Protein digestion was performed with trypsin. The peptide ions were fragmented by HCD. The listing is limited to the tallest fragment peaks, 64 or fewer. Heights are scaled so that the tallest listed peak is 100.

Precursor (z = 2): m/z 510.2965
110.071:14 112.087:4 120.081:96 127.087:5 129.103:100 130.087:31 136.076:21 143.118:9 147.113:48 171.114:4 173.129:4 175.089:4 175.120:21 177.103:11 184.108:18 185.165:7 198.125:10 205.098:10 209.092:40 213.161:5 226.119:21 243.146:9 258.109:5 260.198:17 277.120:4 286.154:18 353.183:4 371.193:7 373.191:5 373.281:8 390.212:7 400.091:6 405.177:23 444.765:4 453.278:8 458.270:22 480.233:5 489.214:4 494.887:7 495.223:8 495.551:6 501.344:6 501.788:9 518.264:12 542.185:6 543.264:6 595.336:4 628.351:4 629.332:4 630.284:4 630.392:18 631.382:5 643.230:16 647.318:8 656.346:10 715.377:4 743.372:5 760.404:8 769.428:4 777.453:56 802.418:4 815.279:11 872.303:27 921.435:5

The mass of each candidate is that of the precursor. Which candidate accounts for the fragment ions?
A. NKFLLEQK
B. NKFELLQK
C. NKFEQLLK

The answer is C. The matched b and y ions number 6 for A, 7 for B and 11 for C.

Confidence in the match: 99%
Marked peaks: imm(F) 120.081 | y1-H2O 129.103 | y1-NH3 130.087 | y1 147.113 | b2-NH3 226.119 | b2 243.146 | EQ internal 258.109 | y2 260.198 | FE internal 277.120 | EQL-H2O internal 353.183 | EQL internal 371.193 | b3-NH3 373.191 | y3 373.281 | b3 390.212 | FEQ internal 405.177 | y7-NH3^2+ 444.765 | y7^2+ 453.278 | y4 501.344 | prec-NH3^2+ 501.788 | FEQL internal 518.264 | b5-NH3 630.284 | y5 630.392 | b5 647.318 | b6-NH3 743.372 | b6 760.404 | y6 777.453